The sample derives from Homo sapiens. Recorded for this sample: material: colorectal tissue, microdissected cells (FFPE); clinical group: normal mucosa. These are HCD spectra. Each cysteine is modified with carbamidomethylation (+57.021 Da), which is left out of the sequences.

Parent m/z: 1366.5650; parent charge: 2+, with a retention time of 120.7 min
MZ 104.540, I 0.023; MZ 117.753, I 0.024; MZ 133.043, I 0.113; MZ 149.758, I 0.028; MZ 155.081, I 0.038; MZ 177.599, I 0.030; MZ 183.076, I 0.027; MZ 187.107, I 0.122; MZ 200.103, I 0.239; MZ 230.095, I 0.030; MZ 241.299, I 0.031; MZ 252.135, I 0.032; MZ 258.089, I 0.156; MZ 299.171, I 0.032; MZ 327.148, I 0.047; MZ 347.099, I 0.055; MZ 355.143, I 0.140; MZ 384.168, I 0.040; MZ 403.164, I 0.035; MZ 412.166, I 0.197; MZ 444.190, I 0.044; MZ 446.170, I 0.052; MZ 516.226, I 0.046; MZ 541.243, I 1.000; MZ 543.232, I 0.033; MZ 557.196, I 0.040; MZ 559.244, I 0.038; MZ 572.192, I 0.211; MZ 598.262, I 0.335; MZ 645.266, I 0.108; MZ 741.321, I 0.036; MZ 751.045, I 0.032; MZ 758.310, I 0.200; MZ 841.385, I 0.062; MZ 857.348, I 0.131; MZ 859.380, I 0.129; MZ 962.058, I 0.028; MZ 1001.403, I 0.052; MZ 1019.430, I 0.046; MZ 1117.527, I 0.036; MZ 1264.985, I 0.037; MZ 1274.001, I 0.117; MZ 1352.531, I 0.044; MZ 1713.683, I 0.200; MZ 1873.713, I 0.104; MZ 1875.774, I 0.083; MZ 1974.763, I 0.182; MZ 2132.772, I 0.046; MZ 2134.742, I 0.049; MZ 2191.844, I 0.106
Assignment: AQVGCEITCPENSHYEVCGPPCPA
Chance of being right: 99%
PTMs: only the fixed ones
Molecular formula: C112H170N32O40S4
Calculated mass: 2731.1135 Da
Bond coverage: 13 of 23
Source protein: IgGFc-binding protein (FCGBP, Q9Y6R7)
Organism: Homo sapiens
Residues the ladder does not order: A1-Q2, G4-C5, P10-E16, P21-C22, P23-A24
Ions assigned:
MZ 104.540, I 0.023, assignment ?; MZ 117.753, I 0.024, assignment ?; MZ 133.043, I 0.113, assignment imm(C(cam)); MZ 149.758, I 0.028, assignment ?; MZ 155.081, I 0.038, assignment GP internal; MZ 177.599, I 0.030, assignment ?; MZ 183.076, I 0.027, assignment b2-NH3; MZ 187.107, I 0.122, assignment y2; MZ 200.103, I 0.239, assignment b2; MZ 230.095, I 0.030, assignment CP-CO internal; MZ 241.299, I 0.031, assignment ?; MZ 252.135, I 0.032, assignment GPP internal; MZ 258.089, I 0.156, assignment CP internal; MZ 299.171, I 0.032, assignment b3; MZ 327.148, I 0.047, assignment ?; MZ 347.099, I 0.055, assignment GCE internal; MZ 355.143, I 0.140, assignment PPC internal; MZ 384.168, I 0.040, assignment ?; MZ 403.164, I 0.035, assignment CEI internal; MZ 412.166, I 0.197, assignment CGPP internal; MZ 444.190, I 0.044, assignment y4; MZ 446.170, I 0.052, assignment VGCE internal; MZ 516.226, I 0.046, assignment b5; MZ 541.243, I 1.000, assignment y5; MZ 543.232, I 0.033, assignment ?; MZ 557.196, I 0.040, assignment ?; MZ 559.244, I 0.038, assignment ?; MZ 572.192, I 0.211, assignment ?; MZ 598.262, I 0.335, assignment y6; MZ 645.266, I 0.108, assignment b6; MZ 741.321, I 0.036, assignment b7-NH3; MZ 751.045, I 0.032, assignment ?; MZ 758.310, I 0.200, assignment y7; MZ 841.385, I 0.062, assignment b8-H2O; MZ 857.348, I 0.131, assignment y8; MZ 859.380, I 0.129, assignment ?; MZ 962.058, I 0.028, assignment ?; MZ 1001.403, I 0.052, assignment b9-H2O; MZ 1019.430, I 0.046, assignment b9; MZ 1117.527, I 0.036, assignment ?; MZ 1264.985, I 0.037, assignment b22-NH3(2+); MZ 1274.001, I 0.117, assignment ?; MZ 1352.531, I 0.044, assignment ?; MZ 1713.683, I 0.200, assignment y15; MZ 1873.713, I 0.104, assignment y16; MZ 1875.774, I 0.083, assignment b16; MZ 1974.763, I 0.182, assignment y17; MZ 2132.772, I 0.046, assignment ?; MZ 2134.742, I 0.049, assignment ?; MZ 2191.844, I 0.106, assignment b19